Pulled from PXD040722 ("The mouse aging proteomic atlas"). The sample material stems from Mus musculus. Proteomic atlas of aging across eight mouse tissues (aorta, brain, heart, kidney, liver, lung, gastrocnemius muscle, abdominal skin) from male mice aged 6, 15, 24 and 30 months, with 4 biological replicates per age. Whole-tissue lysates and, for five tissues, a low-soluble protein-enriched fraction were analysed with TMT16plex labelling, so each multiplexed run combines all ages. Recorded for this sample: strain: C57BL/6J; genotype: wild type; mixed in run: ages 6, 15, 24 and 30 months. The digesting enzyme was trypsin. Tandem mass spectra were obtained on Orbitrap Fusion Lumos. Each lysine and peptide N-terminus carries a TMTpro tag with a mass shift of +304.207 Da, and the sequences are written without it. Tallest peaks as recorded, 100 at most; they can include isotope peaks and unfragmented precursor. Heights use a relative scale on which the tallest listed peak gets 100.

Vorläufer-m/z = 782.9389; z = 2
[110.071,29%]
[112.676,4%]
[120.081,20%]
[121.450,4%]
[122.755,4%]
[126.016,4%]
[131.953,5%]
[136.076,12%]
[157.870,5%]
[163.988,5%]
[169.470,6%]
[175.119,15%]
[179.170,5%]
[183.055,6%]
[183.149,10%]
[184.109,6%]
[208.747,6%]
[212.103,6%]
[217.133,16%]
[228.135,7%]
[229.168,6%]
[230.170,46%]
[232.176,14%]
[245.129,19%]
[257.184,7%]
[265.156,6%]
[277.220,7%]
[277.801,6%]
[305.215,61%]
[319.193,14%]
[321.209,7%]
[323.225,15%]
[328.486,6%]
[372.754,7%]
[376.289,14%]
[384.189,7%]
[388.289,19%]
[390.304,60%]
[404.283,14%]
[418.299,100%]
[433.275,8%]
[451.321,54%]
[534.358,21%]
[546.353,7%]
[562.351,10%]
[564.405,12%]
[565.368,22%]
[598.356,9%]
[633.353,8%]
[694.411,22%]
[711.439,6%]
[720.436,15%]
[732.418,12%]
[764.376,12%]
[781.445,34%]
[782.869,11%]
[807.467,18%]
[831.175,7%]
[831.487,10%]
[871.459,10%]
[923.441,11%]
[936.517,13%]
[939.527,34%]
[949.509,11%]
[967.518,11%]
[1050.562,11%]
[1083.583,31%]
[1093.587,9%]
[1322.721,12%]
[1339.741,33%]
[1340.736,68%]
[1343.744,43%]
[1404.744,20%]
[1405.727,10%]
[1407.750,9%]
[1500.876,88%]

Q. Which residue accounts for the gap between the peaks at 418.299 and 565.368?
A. Taking the difference yields 147.069, in agreement with phenylalanine (F), residue mass 147.068.

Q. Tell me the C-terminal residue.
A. It is lysine (K).

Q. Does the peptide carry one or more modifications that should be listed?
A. Yes. Present: oxidation on M6.

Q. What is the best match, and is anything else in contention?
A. IFESWM[+15.9949]K
Confidence: very likely, 95%

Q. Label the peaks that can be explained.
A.
- 120.081: F immonium
- 305.215: whole tag
- 390.304: a1
- 418.299: b1
- 451.321: y1
- 534.358: y2-64
- 565.368: b2
- 598.356: y2
- 694.411: b3
- 720.436: y3-64
- 807.467: y4-64
- 871.459: y4
- 936.517: y5-64
- 939.527: a5
- 949.509: b5-18
- 967.518: b5
- 1050.562: b6-64
- 1083.583: y6-64

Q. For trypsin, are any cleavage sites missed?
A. Zero.